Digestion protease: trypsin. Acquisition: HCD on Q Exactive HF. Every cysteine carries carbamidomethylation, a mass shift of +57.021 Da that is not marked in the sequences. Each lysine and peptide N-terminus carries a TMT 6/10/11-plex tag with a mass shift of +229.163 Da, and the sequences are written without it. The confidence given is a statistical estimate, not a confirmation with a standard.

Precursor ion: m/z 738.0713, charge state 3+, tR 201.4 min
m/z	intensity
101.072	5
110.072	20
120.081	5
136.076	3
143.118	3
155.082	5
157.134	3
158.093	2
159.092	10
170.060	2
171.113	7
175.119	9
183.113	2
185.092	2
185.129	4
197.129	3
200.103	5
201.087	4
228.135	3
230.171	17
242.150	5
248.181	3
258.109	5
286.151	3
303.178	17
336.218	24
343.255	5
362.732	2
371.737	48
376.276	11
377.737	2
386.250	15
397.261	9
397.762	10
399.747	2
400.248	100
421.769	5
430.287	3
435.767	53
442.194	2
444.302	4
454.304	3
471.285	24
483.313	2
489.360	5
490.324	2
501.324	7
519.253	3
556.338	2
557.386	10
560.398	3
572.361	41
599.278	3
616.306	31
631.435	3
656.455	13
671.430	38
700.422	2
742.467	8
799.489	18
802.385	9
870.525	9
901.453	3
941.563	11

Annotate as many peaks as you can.
y1+ +R = 175.119, y2+ +Q = 303.178, y4+ +SE = 519.253, y5+ +P = 616.306, y6+ +W = 802.385, y7+ +V = 901.453, b1+ +L = 343.255, b2+ +S = 430.287, b3+ +A = 501.324, b4+ +A = 572.361, b5+ +V = 671.430, b6+ +A = 742.467, b7+ +G = 799.489, b8+ +A = 870.525, b9+ +A = 941.563, y1-NH3+ = 158.093, y2-NH3+ = 286.151, y5-NH3+ = 599.278, b3-H2O+ = 483.313, int AGA = 200.103, int VAG = 228.135, int AAV = 242.150, int GAE = 258.109, int PSEQ = 442.194, Imm-Q = 101.072, Imm-W = 159.092, tag ion = 230.171

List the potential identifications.
  LSAAVAGAALGAEVWPSEQR - 99%